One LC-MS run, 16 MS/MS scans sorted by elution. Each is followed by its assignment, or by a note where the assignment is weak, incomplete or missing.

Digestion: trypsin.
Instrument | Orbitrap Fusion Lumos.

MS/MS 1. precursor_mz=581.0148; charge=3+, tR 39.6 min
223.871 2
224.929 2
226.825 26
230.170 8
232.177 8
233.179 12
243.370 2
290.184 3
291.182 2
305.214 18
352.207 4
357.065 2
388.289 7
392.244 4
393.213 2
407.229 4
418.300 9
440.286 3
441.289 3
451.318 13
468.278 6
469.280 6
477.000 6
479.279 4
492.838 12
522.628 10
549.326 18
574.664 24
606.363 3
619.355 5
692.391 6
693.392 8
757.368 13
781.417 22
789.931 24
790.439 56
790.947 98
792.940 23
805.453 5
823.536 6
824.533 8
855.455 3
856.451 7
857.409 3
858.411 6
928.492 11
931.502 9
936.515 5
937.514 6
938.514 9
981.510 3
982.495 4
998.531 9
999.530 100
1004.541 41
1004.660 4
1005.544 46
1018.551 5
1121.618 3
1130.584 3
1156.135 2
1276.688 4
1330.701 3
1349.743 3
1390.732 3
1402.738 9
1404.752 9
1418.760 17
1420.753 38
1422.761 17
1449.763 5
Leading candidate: (+304.21)-SSYDTK(+304.21)K(+304.21)
Confidence: 60%
Could also be: -
Peak annotations: 305.214 [whole tag] | 392.244 [b1] | 451.318 [y1] | 479.279 [b2] | 492.838 [y3++] | 757.368 [b4] | 858.411 [b5]

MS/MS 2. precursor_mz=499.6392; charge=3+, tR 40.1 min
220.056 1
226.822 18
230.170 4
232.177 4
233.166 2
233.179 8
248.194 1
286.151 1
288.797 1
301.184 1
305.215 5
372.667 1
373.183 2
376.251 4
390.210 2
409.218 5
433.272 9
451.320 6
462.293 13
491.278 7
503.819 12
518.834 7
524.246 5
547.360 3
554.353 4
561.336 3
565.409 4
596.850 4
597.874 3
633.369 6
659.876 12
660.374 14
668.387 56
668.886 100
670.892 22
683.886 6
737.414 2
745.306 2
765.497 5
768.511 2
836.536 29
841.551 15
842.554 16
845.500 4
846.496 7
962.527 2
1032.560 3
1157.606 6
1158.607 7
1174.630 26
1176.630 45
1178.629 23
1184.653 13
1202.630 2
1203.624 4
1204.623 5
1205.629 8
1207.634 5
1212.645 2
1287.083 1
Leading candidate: (+304.21)-ADK(+304.21)LASGAR
Confidence: 90%
Could also be: -
Modified residues: a TMTpro tag on the N-terminus and a TMTpro tag on K3
Error: -0.7 ppm
Peak annotations: 286.151 [y3-NH3] | 305.215 [whole tag] | 373.183 [y4-NH3] | 376.251 [b1] | 390.210 [y4] | 462.293 [b3++] | 491.278 [b2] | 503.819 [y7++] | 518.834 [b4++] | 554.353 [b5++] | 561.336 [y8++] | 597.874 [b6++]

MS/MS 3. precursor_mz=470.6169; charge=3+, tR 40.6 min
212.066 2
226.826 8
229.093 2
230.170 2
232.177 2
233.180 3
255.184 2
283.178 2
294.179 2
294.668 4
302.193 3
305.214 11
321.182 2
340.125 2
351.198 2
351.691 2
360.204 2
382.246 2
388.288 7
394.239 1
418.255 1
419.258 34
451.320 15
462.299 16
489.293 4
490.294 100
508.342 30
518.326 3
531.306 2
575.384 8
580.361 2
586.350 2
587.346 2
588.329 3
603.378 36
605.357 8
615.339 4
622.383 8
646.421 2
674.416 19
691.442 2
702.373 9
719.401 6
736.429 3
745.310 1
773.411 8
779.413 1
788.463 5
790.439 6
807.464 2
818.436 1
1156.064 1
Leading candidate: (+304.21)-NALANNGK(+304.21)
Confidence: 99%
Could also be: -
Modified residues: a TMTpro tag on the N-terminus and a TMTpro tag on K8
Error: +0.4 ppm
Peak annotations: 229.093 [int(NN)] | 305.214 [whole tag] | 360.204 [y4-NH3++] | 419.258 [b1] | 451.320 [y1] | 462.299 [a2] | 490.294 [b2] | 508.342 [y2] | 575.384 [a3] | 586.350 [b3-NH3] | 603.378 [b3] | 605.357 [y3-NH3] | 622.383 [y3] | 646.421 [a4] | 674.416 [b4] | 719.401 [y4-NH3] | 736.429 [y4] | 788.463 [b5] | 790.439 [y5-NH3] | 807.464 [y5]

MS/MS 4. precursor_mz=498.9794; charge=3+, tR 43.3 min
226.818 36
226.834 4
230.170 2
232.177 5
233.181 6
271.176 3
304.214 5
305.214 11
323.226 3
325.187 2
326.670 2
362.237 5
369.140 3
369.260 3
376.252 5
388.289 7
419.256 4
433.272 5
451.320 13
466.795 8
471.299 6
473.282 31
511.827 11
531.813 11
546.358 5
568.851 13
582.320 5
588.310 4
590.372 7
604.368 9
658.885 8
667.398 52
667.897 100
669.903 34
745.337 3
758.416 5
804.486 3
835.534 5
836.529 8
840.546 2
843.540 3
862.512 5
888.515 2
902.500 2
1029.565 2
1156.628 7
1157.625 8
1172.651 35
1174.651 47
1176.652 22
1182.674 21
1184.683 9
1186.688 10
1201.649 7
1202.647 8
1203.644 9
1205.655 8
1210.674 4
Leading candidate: (+304.21)-K(+304.21)AVDNALR
Confidence: 80%
Could also be: -
Peak annotations: 271.176 [y2-NH3] | 305.214 [whole tag] | 369.260 [b1++] | 473.282 [y4] | 511.827 [b4++] | 568.851 [b5++] | 588.310 [y5] | 604.368 [b6++] | 758.416 [y7]

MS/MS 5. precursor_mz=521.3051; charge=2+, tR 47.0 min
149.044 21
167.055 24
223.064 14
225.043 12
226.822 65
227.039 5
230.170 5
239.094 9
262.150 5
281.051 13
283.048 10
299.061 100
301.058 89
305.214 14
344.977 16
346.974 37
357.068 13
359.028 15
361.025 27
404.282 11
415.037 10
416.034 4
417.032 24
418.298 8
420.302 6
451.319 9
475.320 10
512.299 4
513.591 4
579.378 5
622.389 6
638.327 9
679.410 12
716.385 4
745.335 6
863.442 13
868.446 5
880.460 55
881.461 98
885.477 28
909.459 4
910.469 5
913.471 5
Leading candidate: (+304.21)-VAFGTSR
Confidence: 75%
Could also be: -
Peak annotations: 262.150 [y2] | 305.214 [whole tag] | 404.282 [b1] | 475.320 [b2] | 512.299 [parent-H2O++] | 622.389 [b3] | 638.327 [y6] | 679.410 [b4]

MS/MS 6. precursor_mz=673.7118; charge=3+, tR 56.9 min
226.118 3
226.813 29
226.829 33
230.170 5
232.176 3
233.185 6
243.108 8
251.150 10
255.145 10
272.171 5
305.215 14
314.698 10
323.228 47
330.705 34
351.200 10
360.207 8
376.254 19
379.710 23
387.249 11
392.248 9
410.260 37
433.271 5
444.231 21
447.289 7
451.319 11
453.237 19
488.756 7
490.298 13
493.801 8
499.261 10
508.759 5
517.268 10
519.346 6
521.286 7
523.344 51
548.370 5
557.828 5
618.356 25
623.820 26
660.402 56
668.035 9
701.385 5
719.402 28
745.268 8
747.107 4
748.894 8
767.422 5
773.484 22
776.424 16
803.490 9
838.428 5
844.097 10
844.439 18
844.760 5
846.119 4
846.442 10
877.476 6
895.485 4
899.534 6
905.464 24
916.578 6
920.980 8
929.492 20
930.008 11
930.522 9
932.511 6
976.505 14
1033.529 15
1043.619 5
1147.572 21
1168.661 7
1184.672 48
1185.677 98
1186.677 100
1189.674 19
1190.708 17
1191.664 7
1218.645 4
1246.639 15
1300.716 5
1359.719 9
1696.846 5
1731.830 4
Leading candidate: unassigned

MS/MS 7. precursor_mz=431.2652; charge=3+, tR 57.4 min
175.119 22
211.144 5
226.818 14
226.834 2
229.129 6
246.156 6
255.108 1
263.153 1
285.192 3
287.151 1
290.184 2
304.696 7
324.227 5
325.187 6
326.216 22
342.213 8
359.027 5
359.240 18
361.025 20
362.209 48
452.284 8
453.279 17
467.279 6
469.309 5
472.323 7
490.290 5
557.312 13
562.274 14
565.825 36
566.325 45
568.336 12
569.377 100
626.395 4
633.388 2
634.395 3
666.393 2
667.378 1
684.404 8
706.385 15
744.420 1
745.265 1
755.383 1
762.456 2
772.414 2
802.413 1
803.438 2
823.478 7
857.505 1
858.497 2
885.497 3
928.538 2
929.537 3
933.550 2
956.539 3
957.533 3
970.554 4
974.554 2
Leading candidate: (+304.21)-FRDPILAR
Confidence: 99%
Could also be: -
Modified residues: a TMTpro tag on the N-terminus
Error: +0.4 ppm
Peak annotations: 175.119 [y1] | 211.144 [int(PI)] | 229.129 [y2-NH3] | 246.156 [y2] | 285.192 [y5++] | 304.696 [b2++] | 324.227 [int(PIL)] | 342.213 [y3-NH3] | 359.240 [y3] | 362.209 [b3++] | 452.284 [b1] | 467.279 [b5++] | 472.323 [y4] | 569.377 [y5] | 666.393 [y6-H2O] | 667.378 [y6-NH3] | 684.404 [y6] | 706.385 [b3-NH3] | 803.438 [b4-NH3] | 823.478 [y7-NH3] | 933.550 [b5]

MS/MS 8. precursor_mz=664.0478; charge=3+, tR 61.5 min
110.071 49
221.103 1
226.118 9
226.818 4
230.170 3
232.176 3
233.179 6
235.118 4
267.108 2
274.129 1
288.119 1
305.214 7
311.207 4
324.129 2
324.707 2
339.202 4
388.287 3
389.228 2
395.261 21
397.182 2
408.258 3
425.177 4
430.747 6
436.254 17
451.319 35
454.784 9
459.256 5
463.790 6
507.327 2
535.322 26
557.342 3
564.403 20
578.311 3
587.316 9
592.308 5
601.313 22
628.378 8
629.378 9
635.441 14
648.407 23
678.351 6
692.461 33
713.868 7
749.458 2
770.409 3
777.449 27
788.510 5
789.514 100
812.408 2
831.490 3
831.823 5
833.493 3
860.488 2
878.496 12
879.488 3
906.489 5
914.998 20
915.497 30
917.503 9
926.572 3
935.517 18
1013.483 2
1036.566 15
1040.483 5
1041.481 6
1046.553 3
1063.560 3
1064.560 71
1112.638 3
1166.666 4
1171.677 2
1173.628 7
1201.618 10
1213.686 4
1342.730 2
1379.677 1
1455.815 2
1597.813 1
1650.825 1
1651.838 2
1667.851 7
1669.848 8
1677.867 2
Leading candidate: (+304.21)-MVLETGEHPGALK(+304.21)
Confidence: 99%
Could also be: -
Modified residues: a TMTpro tag on the N-terminus and a TMTpro tag on K13
Error: +0.1 ppm
Peak annotations: 110.071 [immonium H] | 226.118 [int(PGA)] | 235.118 [int(HP)] | 267.108 [int(EH)] | 288.119 [int(ETG)] | 305.214 [whole tag] | 324.129 [int(GEH)] | 339.202 [int(PGAL)] | 395.261 [y5++] | 408.258 [a1] | 425.177 [int(TGEH)] | 436.254 [b1] | 451.319 [y1] | 463.790 [y6++] | 507.327 [a2] | 535.322 [b2] | 564.403 [y2] | 592.308 [b8-H2O++] | 601.313 [b8++] | 635.441 [y3] | 648.407 [b3] | 678.351 [b10++] | 692.461 [y4] | 713.868 [b11++] | 749.458 [a4] | 770.409 [b12++] | 777.449 [b4] | 789.514 [y5] | 860.488 [b5-H2O] | 878.496 [b5] | 917.503 [b6-H2O] | 926.572 [y6] | 935.517 [b6] | 1036.566 [a7] | 1046.553 [b7-H2O] | 1064.560 [b7] | 1112.638 [y8] | 1173.628 [a8] | 1201.618 [b8] | 1213.686 [y9] | 1342.730 [y10] | 1455.815 [y11]

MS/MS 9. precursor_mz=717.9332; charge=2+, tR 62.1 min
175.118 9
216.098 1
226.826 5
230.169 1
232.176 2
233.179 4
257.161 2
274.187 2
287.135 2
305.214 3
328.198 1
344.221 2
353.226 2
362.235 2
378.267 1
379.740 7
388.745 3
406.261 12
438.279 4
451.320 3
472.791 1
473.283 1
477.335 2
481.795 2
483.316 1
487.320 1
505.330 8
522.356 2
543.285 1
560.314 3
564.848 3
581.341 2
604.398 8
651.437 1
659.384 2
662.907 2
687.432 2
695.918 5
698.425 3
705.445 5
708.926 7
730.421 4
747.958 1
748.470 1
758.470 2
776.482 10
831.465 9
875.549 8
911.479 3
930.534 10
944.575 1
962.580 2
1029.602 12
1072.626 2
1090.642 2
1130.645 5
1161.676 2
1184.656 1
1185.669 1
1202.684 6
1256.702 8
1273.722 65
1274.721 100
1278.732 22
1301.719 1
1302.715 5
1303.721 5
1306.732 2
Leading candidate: (+304.21)-TVVTAVSQAVR
Confidence: 99%
Could also be: -
Modified residues: a TMTpro tag on the N-terminus
Error: -0.6 ppm
Peak annotations: 175.118 [y1] | 257.161 [y2-NH3] | 274.187 [y2] | 287.135 [int(SQA)] | 305.214 [whole tag] | 328.198 [y3-NH3] | 378.267 [a1] | 406.261 [b1] | 473.283 [y4] | 477.335 [a2] | 487.320 [b2-H2O] | 505.330 [b2] | 543.285 [y5-NH3] | 560.314 [y5] | 604.398 [b3] | 659.384 [y6] | 687.432 [b4-H2O] | 705.445 [b4] | 708.926 [parent-H2O++] | 730.421 [y7] | 758.470 [b5-H2O] | 776.482 [b5] | 831.465 [y8] | 875.549 [b6] | 930.534 [y9] | 944.575 [b7-H2O] | 962.580 [b7] | 1029.602 [y10] | 1072.626 [b8-H2O] | 1090.642 [b8] | 1161.676 [b9]

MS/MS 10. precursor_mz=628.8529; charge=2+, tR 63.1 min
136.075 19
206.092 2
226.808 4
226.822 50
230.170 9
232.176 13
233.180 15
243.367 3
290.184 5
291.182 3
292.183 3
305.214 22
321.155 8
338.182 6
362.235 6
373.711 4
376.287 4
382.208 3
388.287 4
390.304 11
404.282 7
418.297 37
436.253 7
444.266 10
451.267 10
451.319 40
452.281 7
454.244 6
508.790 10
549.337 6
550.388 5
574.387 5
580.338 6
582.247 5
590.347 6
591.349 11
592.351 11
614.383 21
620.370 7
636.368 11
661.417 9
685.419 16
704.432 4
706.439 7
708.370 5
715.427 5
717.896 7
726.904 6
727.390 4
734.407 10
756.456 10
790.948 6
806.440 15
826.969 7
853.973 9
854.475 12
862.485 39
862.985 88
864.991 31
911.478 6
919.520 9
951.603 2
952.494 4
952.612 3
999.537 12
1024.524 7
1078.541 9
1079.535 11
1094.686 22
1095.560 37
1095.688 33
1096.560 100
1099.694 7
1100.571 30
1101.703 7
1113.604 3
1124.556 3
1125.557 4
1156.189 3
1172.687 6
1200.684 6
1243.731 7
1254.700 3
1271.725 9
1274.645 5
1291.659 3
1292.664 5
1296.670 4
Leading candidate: (+304.21)-MIAGELYR
Confidence: 90%
Could also be: -
Modified residues: a TMTpro tag on the N-terminus
Error: -0.5 ppm
Peak annotations: 136.075 [immonium Y] | 305.214 [whole tag] | 321.155 [y2-NH3] | 338.182 [y2] | 436.253 [b1] | 451.267 [y3] | 549.337 [b2] | 620.370 [b3] | 708.370 [y6] | 806.440 [b5] | 919.520 [b6]

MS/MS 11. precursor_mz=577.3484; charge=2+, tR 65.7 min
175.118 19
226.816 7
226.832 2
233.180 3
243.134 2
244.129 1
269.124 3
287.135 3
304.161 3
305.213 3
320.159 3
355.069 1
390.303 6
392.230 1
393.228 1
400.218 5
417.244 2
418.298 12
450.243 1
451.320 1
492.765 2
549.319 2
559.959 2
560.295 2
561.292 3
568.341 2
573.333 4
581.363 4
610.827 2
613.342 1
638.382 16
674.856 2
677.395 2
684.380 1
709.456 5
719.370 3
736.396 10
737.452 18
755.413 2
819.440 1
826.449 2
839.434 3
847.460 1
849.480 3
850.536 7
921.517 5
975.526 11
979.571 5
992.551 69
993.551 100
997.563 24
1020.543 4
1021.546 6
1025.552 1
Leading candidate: (+304.21)-IYGVLER
Confidence: 99%
Could also be: -
Modified residues: a TMTpro tag on the N-terminus
Error: -0.4 ppm
Peak annotations: 175.118 [y1] | 287.135 [y2-NH3] | 304.161 [y2] | 305.213 [whole tag] | 320.159 [int(YGV)] | 390.303 [a1] | 400.218 [y3-NH3] | 417.244 [y3] | 418.298 [b1] | 568.341 [parent-H2O++] | 573.333 [y5] | 581.363 [b2] | 638.382 [b3] | 709.456 [a4] | 719.370 [y6-NH3] | 736.396 [y6] | 737.452 [b4] | 850.536 [b5] | 979.571 [b6]
Another precursor seems to contribute: (+304.21)-YELHHHVQITDPAIVAAATLSHR (5+), giving 613.342 [y5] | 684.380 [y6] | 755.413 [y7] | 826.449 [y8] | 847.460 [b4]

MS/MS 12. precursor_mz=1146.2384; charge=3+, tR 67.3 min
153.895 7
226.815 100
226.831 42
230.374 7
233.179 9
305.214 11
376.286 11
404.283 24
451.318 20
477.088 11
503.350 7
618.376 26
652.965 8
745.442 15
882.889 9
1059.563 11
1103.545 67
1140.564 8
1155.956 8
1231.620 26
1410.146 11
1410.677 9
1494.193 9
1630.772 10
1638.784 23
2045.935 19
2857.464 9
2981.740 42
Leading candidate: (+304.21)-VVDQQNAGDPAYRPMAGNFANSC(+57.02)AFK(+304.21)
Confidence: 60%
Could also be: -
Peak annotations: 305.214 [whole tag] | 376.286 [a1] | 404.283 [b1] | 451.318 [y1] | 503.350 [b2] | 618.376 [b3] | 1059.563 [b7] | 1103.545 [y17++] | 1140.564 [parent-NH3+++] | 1231.620 [b9]

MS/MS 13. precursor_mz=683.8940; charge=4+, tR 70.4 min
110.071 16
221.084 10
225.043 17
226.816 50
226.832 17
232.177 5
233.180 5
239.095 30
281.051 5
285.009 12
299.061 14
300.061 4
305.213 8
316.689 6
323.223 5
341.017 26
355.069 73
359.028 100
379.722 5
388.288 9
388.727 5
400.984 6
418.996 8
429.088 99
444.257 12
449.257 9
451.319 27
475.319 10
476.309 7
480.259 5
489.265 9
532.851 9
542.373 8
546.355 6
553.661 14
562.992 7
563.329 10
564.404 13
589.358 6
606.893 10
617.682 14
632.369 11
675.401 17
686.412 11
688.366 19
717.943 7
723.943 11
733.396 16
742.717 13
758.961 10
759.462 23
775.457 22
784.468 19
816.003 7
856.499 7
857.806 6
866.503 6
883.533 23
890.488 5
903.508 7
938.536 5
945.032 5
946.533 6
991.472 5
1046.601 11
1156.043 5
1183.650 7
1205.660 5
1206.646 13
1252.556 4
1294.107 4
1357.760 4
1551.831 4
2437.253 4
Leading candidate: (+304.21)-ELDALGVK(+304.21)DHYVVIQPTAR
Confidence: 90%
Could also be: -
Modified residues: a TMTpro tag on the N-terminus and a TMTpro tag on K8
Error: -1.8 ppm
Peak annotations: 110.071 [immonium H] | 305.213 [whole tag] | 444.257 [y4] | 562.992 [b10+++] | 563.329 [b10+++ 13C] | 717.943 [b8++] | 733.396 [b4] | 775.457 [b9++] | 784.468 [y7] | 866.503 [y8-NH3] | 883.533 [y8] | 903.508 [b6] | 1046.601 [y9] | 1183.650 [y10]

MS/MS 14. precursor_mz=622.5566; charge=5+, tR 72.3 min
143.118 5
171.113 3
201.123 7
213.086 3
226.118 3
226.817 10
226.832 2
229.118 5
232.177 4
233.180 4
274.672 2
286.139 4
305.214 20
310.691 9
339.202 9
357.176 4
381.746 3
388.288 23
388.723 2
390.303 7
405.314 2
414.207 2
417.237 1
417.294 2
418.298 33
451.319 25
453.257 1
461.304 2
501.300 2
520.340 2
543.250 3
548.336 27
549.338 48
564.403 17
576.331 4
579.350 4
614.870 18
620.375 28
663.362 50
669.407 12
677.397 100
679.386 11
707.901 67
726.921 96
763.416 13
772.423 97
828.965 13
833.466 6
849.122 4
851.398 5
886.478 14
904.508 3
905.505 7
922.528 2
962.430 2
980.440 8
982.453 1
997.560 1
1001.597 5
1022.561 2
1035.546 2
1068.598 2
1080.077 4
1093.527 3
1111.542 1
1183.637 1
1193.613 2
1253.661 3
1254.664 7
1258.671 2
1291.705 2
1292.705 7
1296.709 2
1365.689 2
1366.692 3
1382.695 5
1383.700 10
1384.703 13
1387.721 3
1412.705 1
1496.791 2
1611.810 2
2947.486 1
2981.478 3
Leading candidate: (+304.21)-IMAGIDK(+304.21)DIEGEARPQPDIK(+304.21)
Confidence: 99%
Could also be: -
Modified residues: a TMTpro tag on the N-terminus, a TMTpro tag on K7 and a TMTpro tag on K20
Error: -0.1 ppm
Peak annotations: 143.118 [int(GI-CO)] | 171.113 [int(GI)] | 201.123 [int(ID-CO)] | 213.086 [int(PD)] | 226.118 [int(PQ)] | 229.118 [int(ID)] | 286.139 [int(GID)] | 305.214 [whole tag] | 357.176 [int(AGID)] | 390.303 [a1] | 414.207 [int(GEAR)] | 418.298 [b1] | 451.319 [y1] | 453.257 [int(ARPQ)] | 501.300 [y6++] | 520.340 [int(DK(+304.21)-CO)] | 548.336 [int(DK(+304.21))] | 549.338 [b2] | 564.403 [y2] | 579.350 [y7++] | 614.870 [y8++] | 620.375 [b3] | 663.362 [int(DK(+304.21)D)] | 669.407 [b7++] | 677.397 [b4] | 679.386 [y9++] | 707.901 [y10++] | 726.921 [b8++] | 763.416 [y11-H2O++] | 772.423 [y11++] | 828.965 [y12++] | 849.122 [b18+++] | 886.478 [y13++] | 905.505 [b6] | 1001.597 [y6]

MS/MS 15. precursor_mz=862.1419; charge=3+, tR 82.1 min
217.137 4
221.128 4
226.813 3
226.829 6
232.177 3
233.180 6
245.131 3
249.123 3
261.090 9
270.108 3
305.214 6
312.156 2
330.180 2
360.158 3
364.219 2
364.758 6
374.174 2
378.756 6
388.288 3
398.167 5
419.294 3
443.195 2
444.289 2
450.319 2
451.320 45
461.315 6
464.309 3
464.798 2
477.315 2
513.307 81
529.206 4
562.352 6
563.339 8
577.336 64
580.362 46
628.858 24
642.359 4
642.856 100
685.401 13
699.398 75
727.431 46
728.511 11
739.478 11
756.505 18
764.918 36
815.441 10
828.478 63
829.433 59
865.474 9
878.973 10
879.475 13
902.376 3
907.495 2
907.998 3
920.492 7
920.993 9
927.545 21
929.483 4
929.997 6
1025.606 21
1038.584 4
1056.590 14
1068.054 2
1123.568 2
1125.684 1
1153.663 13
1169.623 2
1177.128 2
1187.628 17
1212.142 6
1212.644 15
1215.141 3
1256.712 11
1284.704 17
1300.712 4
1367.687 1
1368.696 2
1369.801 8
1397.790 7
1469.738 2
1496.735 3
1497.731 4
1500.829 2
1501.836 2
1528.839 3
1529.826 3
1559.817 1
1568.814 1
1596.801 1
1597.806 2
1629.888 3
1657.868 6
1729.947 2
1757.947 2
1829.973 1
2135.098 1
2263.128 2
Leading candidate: (+304.21)-RPVVPGDQMIMEVTFEK(+304.21)
Confidence: 99%
Could also be: -
Modified residues: a TMTpro tag on the N-terminus and a TMTpro tag on K17
Error: -0.4 ppm
Peak annotations: 217.137 [int(MI-CO)] | 221.128 [int(TF-CO)] | 245.131 [int(MI)] | 249.123 [int(TF)] | 261.090 [int(ME)] | 270.108 [int(PGD)] | 305.214 [whole tag] | 360.158 [int(MEV)] | 364.219 [y3++] | 374.174 [int(IME)] | 378.756 [b4++] | 398.167 [int(PGDQ)] | 451.320 [y1] | 461.315 [b1] | 513.307 [b7++] | 529.206 [int(PGDQM)] | 562.352 [y2-H2O] | 563.339 [y2-NH3] | 577.336 [b8++] | 580.362 [y2] | 642.856 [b9++] | 699.398 [b10++] | 727.431 [y3] | 728.511 [a4] | 739.478 [b4-NH3] | 756.505 [b4] | 764.918 [b11++] | 828.478 [y4] | 829.433 [b12++] | 878.973 [b13++] | 879.475 [b13++ 13C] | 920.492 [b14-H2O++] | 920.993 [b14-NH3++] | 927.545 [y5] | 1025.606 [b7] | 1038.584 [y6-H2O] | 1056.590 [y6] | 1153.663 [b8] | 1169.623 [y7-H2O] | 1187.628 [y7] | 1256.712 [a9] | 1284.704 [b9] | 1300.712 [y8] | 1369.801 [a10] | 1397.790 [b10] | 1500.829 [a11] | 1501.836 [a11 13C] | 1528.839 [b11] | 1559.817 [y10] | 1657.868 [b12]

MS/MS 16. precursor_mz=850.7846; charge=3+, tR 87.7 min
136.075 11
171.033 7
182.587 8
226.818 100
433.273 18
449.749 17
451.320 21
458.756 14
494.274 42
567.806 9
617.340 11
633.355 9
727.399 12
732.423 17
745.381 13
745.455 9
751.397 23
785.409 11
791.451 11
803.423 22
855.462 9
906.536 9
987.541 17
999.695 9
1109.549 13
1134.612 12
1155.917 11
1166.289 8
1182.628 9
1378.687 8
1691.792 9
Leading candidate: (+304.21)-QPDGTIAFVVDFTGAEM(+15.99)K(+304.21)
Confidence: 90%
Could also be: -
Modified residues: a TMTpro tag on the N-terminus, oxidation on M17 and a TMTpro tag on K18
Error: -0.5 ppm
Peak annotations: 433.273 [b1] | 451.320 [y1] | 727.399 [y3] | 785.409 [b5-H2O] | 803.423 [b5] | 855.462 [y5] | 987.541 [b7] | 1134.612 [b8]